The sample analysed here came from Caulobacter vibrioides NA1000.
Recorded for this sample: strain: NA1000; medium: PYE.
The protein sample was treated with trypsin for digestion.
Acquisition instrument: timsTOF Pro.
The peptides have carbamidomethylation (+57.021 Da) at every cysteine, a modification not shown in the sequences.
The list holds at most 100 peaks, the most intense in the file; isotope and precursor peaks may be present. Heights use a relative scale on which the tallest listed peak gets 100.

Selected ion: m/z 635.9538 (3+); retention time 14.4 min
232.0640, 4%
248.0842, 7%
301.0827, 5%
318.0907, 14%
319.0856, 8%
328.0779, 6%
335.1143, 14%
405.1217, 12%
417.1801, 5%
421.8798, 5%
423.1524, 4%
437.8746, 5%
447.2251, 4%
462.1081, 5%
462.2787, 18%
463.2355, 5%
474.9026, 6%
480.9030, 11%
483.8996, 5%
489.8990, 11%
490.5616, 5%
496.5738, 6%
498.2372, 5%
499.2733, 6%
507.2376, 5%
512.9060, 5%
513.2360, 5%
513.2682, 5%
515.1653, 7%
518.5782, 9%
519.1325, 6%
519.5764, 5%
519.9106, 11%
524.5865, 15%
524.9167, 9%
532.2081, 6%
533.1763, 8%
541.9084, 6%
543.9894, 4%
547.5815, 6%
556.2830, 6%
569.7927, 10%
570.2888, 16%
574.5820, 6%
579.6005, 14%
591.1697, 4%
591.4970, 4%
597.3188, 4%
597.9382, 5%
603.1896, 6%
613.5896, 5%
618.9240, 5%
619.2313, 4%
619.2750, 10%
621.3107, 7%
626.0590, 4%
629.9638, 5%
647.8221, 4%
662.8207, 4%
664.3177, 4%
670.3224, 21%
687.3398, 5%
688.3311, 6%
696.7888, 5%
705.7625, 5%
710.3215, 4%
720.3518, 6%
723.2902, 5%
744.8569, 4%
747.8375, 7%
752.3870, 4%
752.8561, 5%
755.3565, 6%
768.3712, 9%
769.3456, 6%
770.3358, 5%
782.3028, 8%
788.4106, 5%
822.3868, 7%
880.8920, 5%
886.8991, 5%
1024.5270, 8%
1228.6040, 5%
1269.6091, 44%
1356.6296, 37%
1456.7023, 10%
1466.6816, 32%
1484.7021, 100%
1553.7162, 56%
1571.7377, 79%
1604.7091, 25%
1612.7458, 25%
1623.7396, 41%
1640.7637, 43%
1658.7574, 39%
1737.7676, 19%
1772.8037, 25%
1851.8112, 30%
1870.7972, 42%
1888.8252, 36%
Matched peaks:
- 248.0842: y2
- 318.0907: y3-NH3
- 335.1143: y3
- 405.1217: y4-NH3
- 462.2787: b4
- 463.2355: b8^2
- 532.2081: y5-H2O
- 533.1763: y5-NH3
- 569.7927: b10^2
- 619.2313: y6-H2O
- 629.9638: p-H2O^3
- 670.3224: b12-NH3^2
- 782.3028: y14-H2O^2
- 788.4106: b7
- 886.8991: b16^2
- 1024.5270: b9
- 1269.6091: b11
- 1356.6296: b12
- 1456.7023: a13
- 1466.6816: b13-H2O
- 1484.7021: b13
- 1553.7162: b14-H2O
- 1571.7377: b14
- 1640.7637: b15-H2O
- 1658.7574: b15
- 1772.8037: b16
Sequences that fit:
1) KPVHPNDHVNMSQSSND | 99%
Molecular formula: C77H120N26O29S
Calculated mass: 1904.8435 Da
Mass error: -2.1 ppm
Share of listed intensity explained: 49%
Backbone bonds with an ion: 11 of 16
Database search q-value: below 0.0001
Organism: Caulobacter vibrioides
Precursor neutral mass: 1904.840 Da
Stretches of unproven order: K1-H4, P5-D7